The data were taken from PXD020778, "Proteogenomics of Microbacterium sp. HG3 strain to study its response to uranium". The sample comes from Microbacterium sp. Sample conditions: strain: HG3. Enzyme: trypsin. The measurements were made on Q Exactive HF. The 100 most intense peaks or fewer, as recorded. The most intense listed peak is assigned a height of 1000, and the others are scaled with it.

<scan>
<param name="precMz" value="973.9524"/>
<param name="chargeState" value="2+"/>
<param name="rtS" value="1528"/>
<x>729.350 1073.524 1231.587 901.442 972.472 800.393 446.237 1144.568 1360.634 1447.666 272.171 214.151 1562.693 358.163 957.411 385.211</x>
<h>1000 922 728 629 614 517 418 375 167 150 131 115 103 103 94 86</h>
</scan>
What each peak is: y7 729.350 | y11 1073.524 | y13 1231.587 | y9 901.442 | y8 800.393 | y4 446.237 | y12 1144.568 | y14 1360.634 | y15 1447.666 | y2 272.171 | y16 1562.693 | int IED 358.163 | b10-H2O 957.411 | b4 385.211
Proposed peptide: AAIEDSESATATAPADSSPR [0.99]
PTMs: none
Calculated mass: 1945.8865 Da
Precursor error: +1.9 ppm
Intensity explained: 88%
Bond coverage: 11 of 19
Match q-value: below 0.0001
Measured neutral mass: 1945.890 Da